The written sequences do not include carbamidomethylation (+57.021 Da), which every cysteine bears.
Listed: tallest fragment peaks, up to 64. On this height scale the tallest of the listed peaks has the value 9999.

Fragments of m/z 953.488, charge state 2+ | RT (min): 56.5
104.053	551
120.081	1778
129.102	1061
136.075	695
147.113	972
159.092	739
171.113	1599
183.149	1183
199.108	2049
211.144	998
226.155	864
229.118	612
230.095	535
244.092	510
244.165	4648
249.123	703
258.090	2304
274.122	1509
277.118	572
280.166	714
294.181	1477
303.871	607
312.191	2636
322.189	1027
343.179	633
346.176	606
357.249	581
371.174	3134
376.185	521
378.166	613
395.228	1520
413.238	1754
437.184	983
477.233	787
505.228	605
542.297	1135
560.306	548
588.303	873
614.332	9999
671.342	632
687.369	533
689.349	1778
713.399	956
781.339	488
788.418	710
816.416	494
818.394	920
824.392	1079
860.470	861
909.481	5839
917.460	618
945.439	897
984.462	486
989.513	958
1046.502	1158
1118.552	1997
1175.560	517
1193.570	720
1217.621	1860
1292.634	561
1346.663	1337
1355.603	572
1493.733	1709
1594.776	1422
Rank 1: TPITFEVEEFVPCIPK - high
PTMs: only the fixed ones
Formula: C89H136N18O26S
Monoisotopic mass: 1904.9594 Da
Intensity explained: 79%
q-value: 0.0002
From protein: Dedicator of cytokinesis protein 9 (DOCK9, Q9BZ29)
Protein's organism: Homo sapiens
Measured neutral mass: 1904.961 Da
Stretches of unproven order: T1-P2, P12-C13
Marked peaks: imm. F = 120.081, y1-H2O = 129.102, y1 = 147.113, a2 = 171.113, internal PI-CO = 183.149, b2 = 199.108, internal PI = 211.144, y2-H2O = 226.155, internal EV = 229.118, internal PC-CO = 230.095, y2 = 244.165, internal TF = 249.123, internal PC = 258.090, internal CI = 274.122, internal FE = 277.118, b3-H2O = 294.181, b3 = 312.191, y3 = 357.249, internal PCI = 371.174, internal FEV = 376.185, internal TFE = 378.166, b4-H2O = 395.228, b4 = 413.238, internal TFEV = 477.233, internal FEVE = 505.228, b5-H2O = 542.297, b5 = 560.306, internal PITFE = 588.303, y5 = 614.332, b6-H2O = 671.342, internal PITFEV = 687.369, b6 = 689.349, y6 = 713.399, b7 = 788.418, y7 = 860.470, b8 = 917.460, y8 = 989.513, b9 = 1046.502, y9 = 1118.552, b10-H2O = 1175.560, b10 = 1193.570, y10 = 1217.621, b11 = 1292.634, y11 = 1346.663, y12 = 1493.733, y13 = 1594.776

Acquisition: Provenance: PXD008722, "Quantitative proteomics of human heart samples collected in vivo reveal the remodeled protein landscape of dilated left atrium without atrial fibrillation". The sample is from Homo sapiens. The sample: material: right atrium biopsy; clinical group: mitral valve regurgitation; fraction: 1. Proteolytic enzyme: trypsin. Run on Q Exactive, fragmented with HCD.